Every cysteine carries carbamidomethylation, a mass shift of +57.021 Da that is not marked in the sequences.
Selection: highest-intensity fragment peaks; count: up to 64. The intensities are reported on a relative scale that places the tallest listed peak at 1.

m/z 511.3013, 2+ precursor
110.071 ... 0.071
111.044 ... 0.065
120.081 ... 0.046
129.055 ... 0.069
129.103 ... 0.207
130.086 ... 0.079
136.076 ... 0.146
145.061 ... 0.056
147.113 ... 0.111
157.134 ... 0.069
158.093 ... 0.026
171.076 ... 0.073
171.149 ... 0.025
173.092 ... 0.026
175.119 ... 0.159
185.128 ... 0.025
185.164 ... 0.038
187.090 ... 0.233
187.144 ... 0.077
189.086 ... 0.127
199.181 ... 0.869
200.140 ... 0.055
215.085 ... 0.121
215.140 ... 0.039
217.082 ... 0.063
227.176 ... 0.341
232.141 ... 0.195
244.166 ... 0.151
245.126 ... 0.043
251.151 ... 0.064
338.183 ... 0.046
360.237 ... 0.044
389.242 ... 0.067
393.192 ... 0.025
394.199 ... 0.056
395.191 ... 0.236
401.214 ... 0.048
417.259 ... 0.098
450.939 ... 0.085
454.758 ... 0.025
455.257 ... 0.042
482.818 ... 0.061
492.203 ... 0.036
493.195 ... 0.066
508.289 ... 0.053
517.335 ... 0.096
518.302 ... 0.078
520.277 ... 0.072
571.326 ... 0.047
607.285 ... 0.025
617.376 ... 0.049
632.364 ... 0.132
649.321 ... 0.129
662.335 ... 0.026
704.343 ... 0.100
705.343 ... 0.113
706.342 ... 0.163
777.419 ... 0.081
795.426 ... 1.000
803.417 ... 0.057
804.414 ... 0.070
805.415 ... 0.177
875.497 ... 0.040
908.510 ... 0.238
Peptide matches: {"ILYDKLEK": "high"}
Molecular formula: C48H80N10O14; Matched intensity: 48%; Backbone bonds with an ion: 6 of 7; Taxon: Homo sapiens; Neutral mass: 1020.588 Da; Order not shown by the fragments: L6-E7
Annotated peaks:
y6 795.426
a2 199.181
b2 227.176
y7 908.510
y1-18 129.103
immonium Y 136.076
y5 632.364
y1 147.113
y4 517.335
y6-18 777.419
y1-17 130.086
internal LYDK 520.277
y3 389.242
b7 875.497
y7(2+) 454.758

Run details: Sample species: Homo sapiens. Fragmentation technique: HCD.